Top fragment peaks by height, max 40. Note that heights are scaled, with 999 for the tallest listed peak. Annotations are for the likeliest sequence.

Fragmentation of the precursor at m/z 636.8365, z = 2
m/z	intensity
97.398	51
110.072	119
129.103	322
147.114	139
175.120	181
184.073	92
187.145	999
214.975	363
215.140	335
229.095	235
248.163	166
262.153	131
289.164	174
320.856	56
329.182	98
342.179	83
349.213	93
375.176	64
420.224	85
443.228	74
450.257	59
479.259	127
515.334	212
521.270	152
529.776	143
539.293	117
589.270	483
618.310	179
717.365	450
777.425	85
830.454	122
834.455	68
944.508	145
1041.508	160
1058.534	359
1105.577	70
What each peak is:
y1	175.120
y2	289.164
y5	589.270
y6	717.365
y7	830.454
y8	944.508
y9	1058.534
y9++	529.776
b2	215.140
b3	329.182
b4	443.228
y9-NH3	1041.508
y9-NH3++	521.270
b5-NH3	539.293
a2	187.145
internal NN	229.095
internal INN	342.179
Top candidate: TINNLKGNENR
Conf.: 0.99
Modified residues: none
Elemental formula: C51H89N19O19
Theoretical neutral mass: 1271.6582 Da
Mass error: +0.2 ppm
Backbone bonds with an ion: 7 of 10
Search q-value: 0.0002
Protein: Multidrug resistance protein 1 (PF3D7_0523000, Q7K6A5)
Protein positions: 604-614
Observed mass: 1271.658 Da

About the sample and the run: Sample from Plasmodium falciparum 3D7. The study identifies proteins associated with var virulence gene regulatory elements in Plasmodium falciparum by targeting a tagged, catalytically inactive Cas9 to var promoters or introns, cross-linking, and immunoprecipitating chromatin for label-free proteomics. A non-targeted dCas9 strain served as background control, with replicate immunoprecipitations per strain. Experimental condition: strain: 3D7. Enzyme: trypsin. Recorded with HCD fragmentation (instrument: Q Exactive HF-X).